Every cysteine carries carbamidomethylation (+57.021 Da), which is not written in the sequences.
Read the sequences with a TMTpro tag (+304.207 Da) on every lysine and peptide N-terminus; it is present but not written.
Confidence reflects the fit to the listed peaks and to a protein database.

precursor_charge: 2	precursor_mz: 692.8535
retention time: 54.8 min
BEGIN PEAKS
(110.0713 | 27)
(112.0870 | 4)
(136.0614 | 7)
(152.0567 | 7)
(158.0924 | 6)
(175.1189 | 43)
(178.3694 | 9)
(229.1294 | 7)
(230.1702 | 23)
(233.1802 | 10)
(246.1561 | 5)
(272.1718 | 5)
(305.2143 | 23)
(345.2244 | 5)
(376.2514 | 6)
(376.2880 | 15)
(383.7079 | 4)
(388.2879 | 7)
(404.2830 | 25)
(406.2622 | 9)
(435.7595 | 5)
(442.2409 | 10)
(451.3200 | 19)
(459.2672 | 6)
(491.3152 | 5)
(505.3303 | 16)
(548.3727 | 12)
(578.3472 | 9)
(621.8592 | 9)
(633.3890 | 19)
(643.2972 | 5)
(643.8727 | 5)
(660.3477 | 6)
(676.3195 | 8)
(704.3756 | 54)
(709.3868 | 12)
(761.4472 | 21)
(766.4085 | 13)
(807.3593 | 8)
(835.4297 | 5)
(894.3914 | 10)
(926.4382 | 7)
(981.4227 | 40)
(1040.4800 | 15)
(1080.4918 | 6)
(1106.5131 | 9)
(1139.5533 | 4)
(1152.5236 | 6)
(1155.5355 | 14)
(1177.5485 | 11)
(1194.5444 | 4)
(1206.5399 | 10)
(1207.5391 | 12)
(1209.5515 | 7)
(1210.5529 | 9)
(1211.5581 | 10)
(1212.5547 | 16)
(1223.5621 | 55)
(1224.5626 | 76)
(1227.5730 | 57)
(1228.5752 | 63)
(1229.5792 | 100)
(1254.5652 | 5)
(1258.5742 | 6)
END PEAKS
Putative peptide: VSSMGCNVAR
Certainty: very strong
Next best: none found
PTMs: only the fixed ones | Elemental formula: C49[13C]7H98N16[15N]2O18S2 | Calculated mass: 1383.6923 Da | Error: +0.1 ppm | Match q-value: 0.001 | Observed mass: 1383.692 Da | Peptide ends: one end was not made by the enzyme | Residues whose order the peaks leave open: none
Peak assignments: 112.0870 is imm R-17, 158.0924 is y_1-17, 175.1189 is y_1, 229.1294 is y_2-17, 246.1561 is y_2, 305.2143 is whole tag, 345.2244 is y_3, 376.2880 is a_1, 404.2830 is b_1, 442.2409 is y_4-17, 459.2672 is y_4, 491.3152 is b_2, 578.3472 is b_3, 676.3195 is y_6, 709.3868 is b_4, 766.4085 is b_5, 807.3593 is y_7, 894.3914 is y_8, 926.4382 is b_6, 981.4227 is y_9, 1040.4800 is b_7, 1139.5533 is b_8

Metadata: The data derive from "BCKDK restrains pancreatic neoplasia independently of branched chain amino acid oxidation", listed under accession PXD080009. Taxonomy: Mus musculus. Sample conditions: material: pancreas tissue; extract: phosphopeptide enrichment (Fe-NTA). Protease used: trypsin. Which instrument and fragmentation? Orbitrap Fusion Lumos and HCD.